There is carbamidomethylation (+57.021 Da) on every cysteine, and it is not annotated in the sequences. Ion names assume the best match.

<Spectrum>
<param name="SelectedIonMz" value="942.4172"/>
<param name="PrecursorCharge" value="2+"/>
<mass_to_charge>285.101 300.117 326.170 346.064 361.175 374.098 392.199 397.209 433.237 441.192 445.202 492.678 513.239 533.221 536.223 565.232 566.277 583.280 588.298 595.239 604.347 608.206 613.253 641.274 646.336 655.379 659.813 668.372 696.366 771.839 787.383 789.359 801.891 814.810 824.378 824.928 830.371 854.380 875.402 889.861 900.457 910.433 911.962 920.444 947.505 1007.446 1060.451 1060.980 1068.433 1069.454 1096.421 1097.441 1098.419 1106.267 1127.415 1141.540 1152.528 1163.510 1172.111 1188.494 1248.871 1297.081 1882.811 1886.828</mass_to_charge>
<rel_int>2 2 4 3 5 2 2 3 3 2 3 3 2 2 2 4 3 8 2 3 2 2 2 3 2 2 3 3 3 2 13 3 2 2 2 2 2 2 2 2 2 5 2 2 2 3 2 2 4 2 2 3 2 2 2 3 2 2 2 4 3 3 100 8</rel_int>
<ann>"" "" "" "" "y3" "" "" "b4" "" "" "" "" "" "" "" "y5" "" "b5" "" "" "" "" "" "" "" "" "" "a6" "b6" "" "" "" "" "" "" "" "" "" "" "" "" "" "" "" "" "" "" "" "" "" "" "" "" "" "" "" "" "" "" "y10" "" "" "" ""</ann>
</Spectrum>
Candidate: APIDWIEEYTTGM[Oxidation]ADR (prob. 90%)
PTMs: oxidation on M13
Error: -11.1 ppm
Matched intensity: 11%
Bonds covered: 5 of 15
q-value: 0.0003
Protein's organism: Mus musculus
Neutral mass: 1882.820 Da

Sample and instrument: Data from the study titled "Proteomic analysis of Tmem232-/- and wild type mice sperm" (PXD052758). Origin (species): Mus musculus. Recorded for this sample: material: sperm from caudal epididymis; time: 8 weeks old; multiplexed genotypes: Tmem232 knockout and wild type. The proteins had been digested by trypsin. The measurements were made on timsTOF Pro. Processing: isotope clusters collapsed and converted to charge 1; other peaks left as measured.